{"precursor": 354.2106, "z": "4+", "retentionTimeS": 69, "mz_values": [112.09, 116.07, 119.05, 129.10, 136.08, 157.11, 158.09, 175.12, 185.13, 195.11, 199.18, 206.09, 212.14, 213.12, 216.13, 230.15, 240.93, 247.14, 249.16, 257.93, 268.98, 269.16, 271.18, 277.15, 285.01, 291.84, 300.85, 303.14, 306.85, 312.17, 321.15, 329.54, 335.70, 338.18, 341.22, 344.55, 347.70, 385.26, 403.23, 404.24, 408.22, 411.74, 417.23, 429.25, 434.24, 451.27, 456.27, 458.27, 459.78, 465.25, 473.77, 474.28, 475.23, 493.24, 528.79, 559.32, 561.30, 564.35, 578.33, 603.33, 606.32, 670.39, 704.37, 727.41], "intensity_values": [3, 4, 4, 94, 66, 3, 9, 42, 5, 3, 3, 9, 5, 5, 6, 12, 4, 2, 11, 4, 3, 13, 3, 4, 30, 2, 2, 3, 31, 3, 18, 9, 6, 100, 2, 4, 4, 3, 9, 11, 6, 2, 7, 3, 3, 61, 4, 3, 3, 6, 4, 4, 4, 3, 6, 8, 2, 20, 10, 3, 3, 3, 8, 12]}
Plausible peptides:
1) KTKGGSKYLIYR, probability 99%
PTMs: none | Elemental formula: C65H108N18O17 | Precursor error: -0.5 ppm | Matched intensity: 57% | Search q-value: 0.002 | Protein: Neutrophil cytosol factor 4 (NCF4, Q15080) | Position in protein: 46-57 | Stretches of unproven order: G4-S6
Assigned peaks: immonium R-NH3 (112.09); immonium Y (136.08); y1-H2O+ (157.11); y1-NH3+ (158.09); y1+ (175.12); b2-H2O+ (212.14); b2-NH3+ (213.12); int(SK) (216.13); b2+ (230.15); int(YL-CO) (249.16); int(YL) (277.15); y2-NH3+ (321.15); b7-NH3++ (335.70); y2+ (338.18); b3-NH3+ (341.22); b8-NH3++ (417.23); y11+++ (429.25); y3-NH3+ (434.24); y3+ (451.27); b9-NH3++ (473.77); b9-NH3++ isotope (474.28); y9++ (528.79); b6+ (559.32); y4+ (564.35); b7-NH3+ (670.39); y5+ (727.41)

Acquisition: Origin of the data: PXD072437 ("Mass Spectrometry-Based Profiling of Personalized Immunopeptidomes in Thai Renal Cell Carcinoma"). This one is from Homo sapiens. Sample conditions: material: kidney tumour tissue; clinical group: renal cell carcinoma; extract: HLA class I immunopeptides (W6/32 immunoprecipitation); fraction: 1. Protease: none. What were the spectra measured on? Q Exactive HF.